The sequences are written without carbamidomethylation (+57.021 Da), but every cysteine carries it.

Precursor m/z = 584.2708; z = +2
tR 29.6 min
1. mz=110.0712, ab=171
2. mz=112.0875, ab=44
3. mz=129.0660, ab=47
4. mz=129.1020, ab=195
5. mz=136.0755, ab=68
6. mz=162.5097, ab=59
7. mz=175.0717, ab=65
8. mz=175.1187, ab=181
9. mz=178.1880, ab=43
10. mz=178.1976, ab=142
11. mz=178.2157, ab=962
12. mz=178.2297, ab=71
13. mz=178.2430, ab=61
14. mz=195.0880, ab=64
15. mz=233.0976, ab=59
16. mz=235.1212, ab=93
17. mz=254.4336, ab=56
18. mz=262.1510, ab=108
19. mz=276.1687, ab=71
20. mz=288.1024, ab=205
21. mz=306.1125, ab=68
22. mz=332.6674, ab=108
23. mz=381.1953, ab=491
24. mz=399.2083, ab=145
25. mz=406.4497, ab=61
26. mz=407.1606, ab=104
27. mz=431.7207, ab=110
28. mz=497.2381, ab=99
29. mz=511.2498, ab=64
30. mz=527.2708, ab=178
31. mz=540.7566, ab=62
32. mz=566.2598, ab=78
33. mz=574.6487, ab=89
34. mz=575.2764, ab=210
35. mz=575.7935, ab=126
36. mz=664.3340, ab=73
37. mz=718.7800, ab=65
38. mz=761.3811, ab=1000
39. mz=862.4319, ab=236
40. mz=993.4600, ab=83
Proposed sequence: SSMTPHQHSR - high, 99%
Theoretical neutral mass: 1166.5251 Da
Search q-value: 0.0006
Explained peaks:
110.07 imm H
112.09 imm R-NH3
175.07 b2+
175.12 y1+
233.10 MT internal
235.12 PH internal
262.15 y2+
288.10 b3-H2O+
306.11 b3+
332.67 y5++
381.20 y6++
399.21 y3+
407.16 b4+
431.72 y7++
497.24 y8++
527.27 y4+
540.76 y9++
664.33 y5+
761.38 y6+
862.43 y7+
993.46 y8+

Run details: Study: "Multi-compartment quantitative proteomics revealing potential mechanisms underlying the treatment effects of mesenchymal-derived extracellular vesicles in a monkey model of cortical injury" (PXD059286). The sample analysed here came from Macaca mulatta. Sample details: material: depleted plasma; health: cortical injury of primary motor cortex; time: 14 days after injury (before second infusion). Digestion protease: trypsin. Fragmentation was carried out by HCD, with Orbitrap Fusion Lumos as the instrument.